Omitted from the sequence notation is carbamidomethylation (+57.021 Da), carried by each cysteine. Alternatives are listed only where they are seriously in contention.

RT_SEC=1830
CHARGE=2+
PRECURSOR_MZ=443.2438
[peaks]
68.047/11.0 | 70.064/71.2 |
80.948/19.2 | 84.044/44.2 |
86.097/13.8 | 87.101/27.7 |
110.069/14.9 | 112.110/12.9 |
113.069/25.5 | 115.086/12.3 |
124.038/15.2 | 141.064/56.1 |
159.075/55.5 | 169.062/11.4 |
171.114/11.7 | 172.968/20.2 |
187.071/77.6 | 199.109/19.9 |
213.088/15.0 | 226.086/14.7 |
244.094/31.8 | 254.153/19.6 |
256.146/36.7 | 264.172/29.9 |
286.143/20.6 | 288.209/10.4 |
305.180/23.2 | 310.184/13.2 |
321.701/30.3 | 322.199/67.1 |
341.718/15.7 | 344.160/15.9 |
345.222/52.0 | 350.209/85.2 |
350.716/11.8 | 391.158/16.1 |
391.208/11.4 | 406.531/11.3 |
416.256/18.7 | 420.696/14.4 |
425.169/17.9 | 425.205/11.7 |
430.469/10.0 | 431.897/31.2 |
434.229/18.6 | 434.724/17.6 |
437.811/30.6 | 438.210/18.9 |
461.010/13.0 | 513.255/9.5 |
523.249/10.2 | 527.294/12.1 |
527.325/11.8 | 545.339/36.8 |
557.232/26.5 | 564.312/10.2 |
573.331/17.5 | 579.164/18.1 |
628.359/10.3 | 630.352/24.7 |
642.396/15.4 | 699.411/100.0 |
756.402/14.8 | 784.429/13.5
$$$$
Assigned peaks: 288.209 (y2 +LR), 345.222 (y3 +G), 545.339 (y5 +TV), 642.396 (y6 +P), 321.701 (y6++), 699.411 (y7 +G), 350.209 (y7++), 187.071 (b2 +GE), 244.094 (b3 +G), 527.325 (y5-H2O), 264.172 (y5-H2O++), 169.062 (b2-H2O), 226.086 (b3-H2O), 523.249 (b6-H2O), 159.075 (a2), 434.229 (precursor-H2O++), 434.724 (precursor-NH3++), 171.114 (int(GL)), 199.109 (int(PT)), 70.064 (P immonium), 84.044 (E-H2O immonium), 86.097 (L/I immonium)
Call: GEGPTVGLR - 99%
Modified residues: none | Monoisotopic mass: 884.4716 Da | Precursor mass error: +1.7 ppm | Intensity explained: 49% | Cleavages seen: 5 of 8 | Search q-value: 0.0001 | Species: Haloferax mediterranei | Precursor neutral mass: 884.473 Da

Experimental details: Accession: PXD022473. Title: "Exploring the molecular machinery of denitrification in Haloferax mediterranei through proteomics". The biological material was derived from Haloferax mediterranei ATCC 33500. Conditions of this sample: strain: R-4 (ATCC 33500); material: membrane fraction (detergent micelles); genotype: wild type; treatment: anaerobic with 50 mM nitrate (denitrifying); time: 6 days anaerobic incubation; medium: 20% salt water with 0.5% yeast extract; extract: Triton X-100 solubilised membrane proteins; method: reversed-phase peptide LC, positive ESI QTOF, Auto MS/MS. The enzyme used for digestion was trypsin. Method used for fragmentation: CID.